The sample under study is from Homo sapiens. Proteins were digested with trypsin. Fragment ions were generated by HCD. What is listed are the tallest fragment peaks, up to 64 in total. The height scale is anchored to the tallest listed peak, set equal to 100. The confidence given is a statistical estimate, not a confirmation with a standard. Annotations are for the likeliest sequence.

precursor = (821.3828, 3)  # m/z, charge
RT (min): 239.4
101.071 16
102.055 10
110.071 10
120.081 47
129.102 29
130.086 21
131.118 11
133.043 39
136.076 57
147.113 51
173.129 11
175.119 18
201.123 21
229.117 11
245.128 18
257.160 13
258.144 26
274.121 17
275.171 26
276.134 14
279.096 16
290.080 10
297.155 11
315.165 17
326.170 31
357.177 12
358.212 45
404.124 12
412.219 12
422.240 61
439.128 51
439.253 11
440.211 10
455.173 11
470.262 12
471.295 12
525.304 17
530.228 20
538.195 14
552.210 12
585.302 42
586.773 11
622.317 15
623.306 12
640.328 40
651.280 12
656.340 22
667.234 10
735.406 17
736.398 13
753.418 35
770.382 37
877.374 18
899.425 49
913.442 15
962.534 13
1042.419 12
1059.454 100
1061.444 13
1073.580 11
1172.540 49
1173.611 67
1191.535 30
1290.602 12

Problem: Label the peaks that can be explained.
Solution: 101.07 imm(Q); 102.06 imm(E); 120.08 imm(F); 129.10 y1-H2O; 130.09 y1-NH3; 133.04 imm(C(cam)); 136.08 imm(Y); 147.11 y1; 173.13 a2; 201.12 b2; 229.12 LD internal; 257.16 y2-H2O; 258.14 y2-NH3; 274.12 IC[Carbamidomethyl] internal; 275.17 y2; 276.13 FQ internal; 279.10 YD internal; 290.08 C[Carbamidomethyl]E internal; 297.16 b3-H2O; 315.17 b3; 326.17 PLD internal; 404.12 C[Carbamidomethyl]EN internal; 412.22 b4; 422.24 y3; 439.13 C[Carbamidomethyl]YD internal; 439.25 PLDI internal; 440.21 NPLD internal; 525.30 b5; 530.23 y8²⁺; 538.20 C[Carbamidomethyl]YDV internal; 552.21 DIC[Carbamidomethyl]Y internal; 585.30 y4; 586.77 y9²⁺; 622.32 b6-H2O; 623.31 b6-NH3; 640.33 b6; 656.34 y5; 735.41 b7-H2O; 753.42 b7; 770.38 y6; 899.43 y7; 913.44 b8; 1042.42 y8-NH3; 1059.45 y8; 1172.54 y9; 1191.54 b10; 1290.60 b11

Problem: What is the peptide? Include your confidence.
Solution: LSNPLDIC[Carbamidomethyl]YDVLC[Carbamidomethyl]ENAYFQK
Est. probability: 99%

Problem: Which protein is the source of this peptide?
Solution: WD repeat-containing protein 11 (WDR11, Q9BZH6), residues 959 to 978.